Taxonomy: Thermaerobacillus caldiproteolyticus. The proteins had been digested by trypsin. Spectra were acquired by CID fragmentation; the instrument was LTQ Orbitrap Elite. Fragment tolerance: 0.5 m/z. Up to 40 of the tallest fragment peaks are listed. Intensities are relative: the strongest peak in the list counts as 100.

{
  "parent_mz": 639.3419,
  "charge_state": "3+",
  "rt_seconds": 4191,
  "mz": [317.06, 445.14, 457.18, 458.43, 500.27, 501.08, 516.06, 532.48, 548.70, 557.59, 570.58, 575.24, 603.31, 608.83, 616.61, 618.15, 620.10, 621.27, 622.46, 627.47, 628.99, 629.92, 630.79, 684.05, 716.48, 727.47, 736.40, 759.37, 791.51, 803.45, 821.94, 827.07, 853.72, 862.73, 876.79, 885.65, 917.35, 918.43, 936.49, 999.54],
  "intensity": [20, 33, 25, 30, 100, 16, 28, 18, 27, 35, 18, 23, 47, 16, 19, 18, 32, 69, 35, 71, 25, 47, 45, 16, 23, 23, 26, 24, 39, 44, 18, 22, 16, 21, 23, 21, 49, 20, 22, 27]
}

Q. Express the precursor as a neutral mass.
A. 1915.004 Da = 3 × (m/z − 1.00728).

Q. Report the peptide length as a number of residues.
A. A total of 19 residues.

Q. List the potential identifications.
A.
1) SSAAQSQVGTPVSLSQLQK (99%)

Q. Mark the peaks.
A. y9++ (500.27) | b10 (917.35) | y5 (603.31) | y7 (803.45) | b12++ (557.59) | b5 (445.14) | y9 (999.54) | y14++ (736.40) | y12++ (628.99) | b8 (759.37) | y6 (716.48) | y14-H2O++ (727.47) | y16-H2O++ (827.07) | b18++ (885.65) | b4 (317.06) | b10 iso1 (918.43) | y13-H2O++ (684.05)

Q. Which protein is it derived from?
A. Peptidoglycan endopeptidase LytE (HNR31_002830, A0A7V9Z8J9), residues 287 to 305.

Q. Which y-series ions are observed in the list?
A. y5, y6, y7, y9, y12 and y14.

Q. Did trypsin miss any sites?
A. The peptide contains none.

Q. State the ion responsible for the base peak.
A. The peak at m/z 500.27 belongs to y9++, i.e. the last 9 residues (PVSLSQLQK), charge 2+.